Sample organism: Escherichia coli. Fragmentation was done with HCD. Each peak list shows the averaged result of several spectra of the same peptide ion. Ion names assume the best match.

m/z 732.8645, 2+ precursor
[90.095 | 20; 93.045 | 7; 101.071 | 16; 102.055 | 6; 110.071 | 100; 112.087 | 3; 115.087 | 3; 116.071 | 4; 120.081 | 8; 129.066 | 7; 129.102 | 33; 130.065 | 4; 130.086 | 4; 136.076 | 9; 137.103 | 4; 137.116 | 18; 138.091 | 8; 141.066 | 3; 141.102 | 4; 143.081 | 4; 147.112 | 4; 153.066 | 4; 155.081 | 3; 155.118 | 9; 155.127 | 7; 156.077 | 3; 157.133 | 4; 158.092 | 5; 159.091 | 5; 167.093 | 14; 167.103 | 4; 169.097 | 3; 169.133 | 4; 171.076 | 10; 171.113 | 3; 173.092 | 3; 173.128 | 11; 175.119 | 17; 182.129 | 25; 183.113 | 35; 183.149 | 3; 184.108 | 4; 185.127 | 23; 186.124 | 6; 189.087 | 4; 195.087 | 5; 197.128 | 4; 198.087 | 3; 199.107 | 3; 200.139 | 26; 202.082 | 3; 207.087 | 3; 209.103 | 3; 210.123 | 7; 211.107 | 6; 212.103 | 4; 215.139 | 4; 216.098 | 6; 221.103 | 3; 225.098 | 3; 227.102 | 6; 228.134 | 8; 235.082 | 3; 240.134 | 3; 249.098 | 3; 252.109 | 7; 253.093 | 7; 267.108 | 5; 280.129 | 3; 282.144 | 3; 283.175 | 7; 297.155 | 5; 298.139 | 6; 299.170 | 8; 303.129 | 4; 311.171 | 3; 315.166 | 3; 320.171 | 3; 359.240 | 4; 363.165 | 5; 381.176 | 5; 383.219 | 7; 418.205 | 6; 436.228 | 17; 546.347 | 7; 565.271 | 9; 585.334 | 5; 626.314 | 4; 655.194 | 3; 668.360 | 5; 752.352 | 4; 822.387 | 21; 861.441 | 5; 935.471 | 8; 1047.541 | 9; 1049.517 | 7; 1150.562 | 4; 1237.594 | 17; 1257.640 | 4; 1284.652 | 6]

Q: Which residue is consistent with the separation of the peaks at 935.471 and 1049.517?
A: It works out to 114.046, which fits asparagine (N) (residue mass 114.043).

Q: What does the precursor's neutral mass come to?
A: 1463.714 Da = 2 × (m/z − 1.00728).

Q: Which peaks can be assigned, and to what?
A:
185.127: y1
299.170: y2
436.228: y3
565.271: y4
822.387: y6
935.471: y7
1049.517: y8
1150.562: y9
1237.594: y10
228.134: b2
315.166: b3
282.144: y2-NH3
210.123: b2-H2O
211.107: b2-NH3
297.155: b3-H2O
298.139: b3-NH3
626.314: b6-NH3
101.071: a1
200.139: a2
303.129: int(STN)
102.055: imm(E)
110.071: imm(H)
159.091: imm(W)

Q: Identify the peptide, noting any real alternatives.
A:
* QVSTNLAWEHNR[+10.0083] (very high)